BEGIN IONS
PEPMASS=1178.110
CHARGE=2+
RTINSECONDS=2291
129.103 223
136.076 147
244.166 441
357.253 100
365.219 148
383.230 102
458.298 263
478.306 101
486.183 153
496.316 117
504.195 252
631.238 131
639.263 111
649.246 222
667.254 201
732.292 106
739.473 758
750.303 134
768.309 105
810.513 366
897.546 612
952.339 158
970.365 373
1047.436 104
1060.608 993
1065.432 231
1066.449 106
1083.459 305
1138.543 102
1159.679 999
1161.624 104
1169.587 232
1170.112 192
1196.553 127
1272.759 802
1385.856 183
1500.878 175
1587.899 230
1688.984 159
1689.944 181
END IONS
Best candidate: TSEGEYTSDIIVYSAPAITLPK (prob. 0.99)
Calculated monoisotopic mass: 2354.1893 Da
Share of listed intensity explained: 85%
Taxon: Methanococcus maripaludis
Measured neutral mass: 2354.205 Da
Peak assignments: 129.103 is y1-H2O; 136.076 is immonium Y; 244.166 is y2; 357.253 is y3; 383.230 is int. PAIT; 458.298 is y4; 486.183 is b5-H2O; 496.316 is int. PAITL; 504.195 is b5; 639.263 is a6; 649.246 is b6-H2O; 667.254 is b6; 739.473 is y7; 750.303 is b7-H2O; 768.309 is b7; 810.513 is y8; 897.546 is y9; 970.365 is b9; 1060.608 is y10; 1065.432 is b10-H2O; 1083.459 is b10; 1159.679 is y11; 1169.587 is precursor-NH3²⁺; 1196.553 is b11; 1272.759 is y12; 1385.856 is y13; 1500.878 is y14; 1587.899 is y15

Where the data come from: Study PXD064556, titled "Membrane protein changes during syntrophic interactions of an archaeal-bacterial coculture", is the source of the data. The study's record names Nitratidesulfovibrio vulgaris str. Hildenborough and Methanococcus maripaludis S2. Sample details: treatment: monoculture; material: whole cells; medium: CCMA medium, anaerobic, 37 °C; time: stationary phase. Enzyme used for proteolysis: trypsin. The fragmentation method was HCD, and the measurements were made on Orbitrap Exploris 480.